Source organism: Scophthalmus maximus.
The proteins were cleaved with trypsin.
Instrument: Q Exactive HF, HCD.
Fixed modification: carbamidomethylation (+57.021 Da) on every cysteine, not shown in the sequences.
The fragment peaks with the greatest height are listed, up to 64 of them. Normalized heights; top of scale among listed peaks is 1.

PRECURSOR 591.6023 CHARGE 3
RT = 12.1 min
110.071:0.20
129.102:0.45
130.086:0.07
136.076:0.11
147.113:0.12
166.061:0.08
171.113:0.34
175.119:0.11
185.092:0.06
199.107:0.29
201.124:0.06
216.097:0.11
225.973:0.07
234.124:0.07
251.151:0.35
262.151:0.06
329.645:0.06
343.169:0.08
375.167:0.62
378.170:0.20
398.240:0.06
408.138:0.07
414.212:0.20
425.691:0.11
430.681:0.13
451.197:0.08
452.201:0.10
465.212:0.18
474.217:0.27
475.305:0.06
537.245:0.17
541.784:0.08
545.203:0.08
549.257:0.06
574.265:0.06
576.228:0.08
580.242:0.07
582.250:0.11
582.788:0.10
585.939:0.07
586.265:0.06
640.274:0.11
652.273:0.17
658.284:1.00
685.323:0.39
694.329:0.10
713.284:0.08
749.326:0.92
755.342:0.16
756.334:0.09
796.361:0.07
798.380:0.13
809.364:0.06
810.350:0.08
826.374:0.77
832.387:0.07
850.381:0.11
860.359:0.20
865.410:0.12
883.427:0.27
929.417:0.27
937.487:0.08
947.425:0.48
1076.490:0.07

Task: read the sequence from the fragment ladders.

At charge 3+, a precursor m/z of 591.6023 gives a neutral mass of 1771.785 Da.

y series from the C-terminal end, starting value H2O + H+ (19.018):
y1 175.119: +156.101 = R
y2 262.151: +87.032 = S
y4 537.245: +275.094 = tentatively M(+15.99) + Q, order unknown
y5 652.273: +115.028 = D
y6 749.326: +97.053 = P
y7 850.381: +101.055 = T
y8 947.425: +97.044 = P
Step from the last y ion to MH+: 825.37 = an unresolved gap

b series, reading in from the N-terminus, initial value a proton (1.007):
b2 251.151: +250.144 = tentatively H + L/I, order unknown
b3 414.212: +163.061 = Y
b5 658.284: +244.072 = tentatively D + E, or M(+15.99) + P, order unknown
b6 755.342: +97.058 = P
b7 826.374: +71.032 = A

These singly charged ions give only part of the sequence: {250.144}Y{244.072}PAPTPD{275.094}SR.

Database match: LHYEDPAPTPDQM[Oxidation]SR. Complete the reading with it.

250.144 Da is LH, whose residues add up to 250.143.
244.072 Da is ED, whose residues add up to 244.070.
275.094 Da is QM[Oxidation], whose residues add up to 275.094.
Its calculated mass is 1771.784 Da, and the precursor gives 1771.785.

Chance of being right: 99%
What each peak is: 175.12 = y1; 262.15 = y2; 537.25 = y4; 652.27 = y5; 749.33 = y6; 375.17 = y6^2+; 850.38 = y7; 425.69 = y7^2+; 947.43 = y8; 474.22 = y8^2+; 251.15 = b2; 414.21 = b3; 658.28 = b5; 329.65 = b5^2+; 755.34 = b6; 378.17 = b6^2+; 826.37 = b7; 756.33 = b13^2+; 685.32 = y6-CH4SO; 343.17 = y6-CH4SO^2+; 883.43 = y8-CH4SO; 929.42 = y8-H2O; 465.21 = y8-H2O^2+; 549.26 = y10-H2O^2+; 640.27 = b5-H2O; 798.38 = a7; 171.11 = internal PT-CO; 199.11 = internal PT; 408.14 = internal YED; 545.20 = internal HYED; 110.07 = imm(H); 136.08 = imm(Y)